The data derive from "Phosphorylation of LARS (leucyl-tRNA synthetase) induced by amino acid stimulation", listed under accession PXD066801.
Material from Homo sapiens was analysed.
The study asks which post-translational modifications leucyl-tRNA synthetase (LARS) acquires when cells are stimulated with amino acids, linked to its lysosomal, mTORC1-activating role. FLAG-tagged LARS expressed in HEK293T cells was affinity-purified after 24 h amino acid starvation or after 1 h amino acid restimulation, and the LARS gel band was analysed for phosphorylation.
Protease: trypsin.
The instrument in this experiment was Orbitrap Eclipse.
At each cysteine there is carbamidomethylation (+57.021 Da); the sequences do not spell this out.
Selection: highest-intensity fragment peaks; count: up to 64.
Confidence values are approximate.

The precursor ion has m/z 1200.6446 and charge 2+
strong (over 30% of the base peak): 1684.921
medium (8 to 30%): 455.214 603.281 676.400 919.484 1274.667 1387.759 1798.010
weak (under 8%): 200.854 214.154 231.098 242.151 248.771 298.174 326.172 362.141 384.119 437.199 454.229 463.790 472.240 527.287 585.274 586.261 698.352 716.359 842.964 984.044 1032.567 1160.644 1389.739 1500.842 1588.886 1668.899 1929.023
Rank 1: QLTEMLPSILNQLGADSLTSLR
P(correct): 99%
PTMs: none | Molecular formula: C103H178N28O35S | Calculated monoisotopic mass: 2399.2730 Da | Error: +0.7 ppm | Share of listed intensity explained: 83% | Cleavages seen: 10 of 21
Marked peaks:
y6 676.400
y9 919.484
y10 1032.567
y12 1274.667
y13 1387.759
y14 1500.842
y16 1684.921
y16^2 842.964
y17 1798.010
b2 242.151
b4 472.240
b5 603.281
b6 716.359
b3-NH3 326.172
b4-H2O 454.229
b4-NH3 455.214
b5-H2O 585.274
b6-H2O 698.352
a2 214.154
internal-TE 231.098
internal-LPS 298.174
internal-TEM 362.141